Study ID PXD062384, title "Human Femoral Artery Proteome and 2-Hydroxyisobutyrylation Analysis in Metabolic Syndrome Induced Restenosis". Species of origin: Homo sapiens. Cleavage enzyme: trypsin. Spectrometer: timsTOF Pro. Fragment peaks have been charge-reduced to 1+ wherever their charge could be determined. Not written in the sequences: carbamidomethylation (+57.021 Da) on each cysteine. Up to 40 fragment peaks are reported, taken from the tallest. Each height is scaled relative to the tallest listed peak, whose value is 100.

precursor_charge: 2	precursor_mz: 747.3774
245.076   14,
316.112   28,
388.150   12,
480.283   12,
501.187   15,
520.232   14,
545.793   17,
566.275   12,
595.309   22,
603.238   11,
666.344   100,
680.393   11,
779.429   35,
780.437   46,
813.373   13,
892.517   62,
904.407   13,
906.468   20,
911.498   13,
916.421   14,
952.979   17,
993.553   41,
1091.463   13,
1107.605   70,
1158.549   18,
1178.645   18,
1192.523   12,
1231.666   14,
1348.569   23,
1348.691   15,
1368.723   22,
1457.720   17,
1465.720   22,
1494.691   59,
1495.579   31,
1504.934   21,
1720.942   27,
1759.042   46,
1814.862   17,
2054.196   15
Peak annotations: 480.283 y4; 595.309 y5; 666.344 y6; 779.429 y7; 892.517 y8; 993.553 y9; 1107.605 y10; 1178.645 y11; 245.076 b2; 316.112 b3; 501.187 b5; 545.793 y10-NH3(2+); 1231.666 y12-H2O
Proposed peptides:
  DEAANTLIADYVAK - 0.99
PTMs: none | Explained intensity: 45% | Protein's organism: Homo sapiens | Observed mass: 1492.740 Da